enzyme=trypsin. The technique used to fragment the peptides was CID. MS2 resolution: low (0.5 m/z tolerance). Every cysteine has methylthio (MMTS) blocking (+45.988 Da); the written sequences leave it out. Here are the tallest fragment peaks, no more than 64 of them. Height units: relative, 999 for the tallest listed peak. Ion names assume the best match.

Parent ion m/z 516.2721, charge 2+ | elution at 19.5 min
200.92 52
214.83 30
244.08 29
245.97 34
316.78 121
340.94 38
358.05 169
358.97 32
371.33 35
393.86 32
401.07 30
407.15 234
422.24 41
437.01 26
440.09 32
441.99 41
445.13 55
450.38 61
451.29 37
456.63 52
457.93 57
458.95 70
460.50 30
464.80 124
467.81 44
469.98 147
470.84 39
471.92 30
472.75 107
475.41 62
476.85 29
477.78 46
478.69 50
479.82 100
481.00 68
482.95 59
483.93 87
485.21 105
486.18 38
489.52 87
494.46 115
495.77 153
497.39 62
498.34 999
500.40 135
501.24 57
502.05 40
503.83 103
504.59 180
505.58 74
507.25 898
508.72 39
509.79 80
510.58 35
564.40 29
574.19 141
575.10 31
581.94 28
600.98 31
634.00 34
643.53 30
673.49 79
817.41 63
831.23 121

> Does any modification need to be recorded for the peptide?
No, nothing to report.

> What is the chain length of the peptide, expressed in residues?
The peptide is 10 residues long.

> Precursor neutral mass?
With 1.00728 as the proton mass, (m/z − 1.00728) × 2 = 1030.530 Da.

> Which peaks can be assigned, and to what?
244.08: y2 +PK
358.05: y3 +N
445.13: y4 +S
574.19: y5 +E
831.23: y8 +SAV
200.92: b2 +IS
407.15: y8-18(2+)
440.09: b5-18
507.25: precursor-18(2+)
575.10: y5 13C

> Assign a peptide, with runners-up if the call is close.
ISSAVESNPK
Assignment confidence: 0.99

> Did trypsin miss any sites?
No, none.

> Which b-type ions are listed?
b2.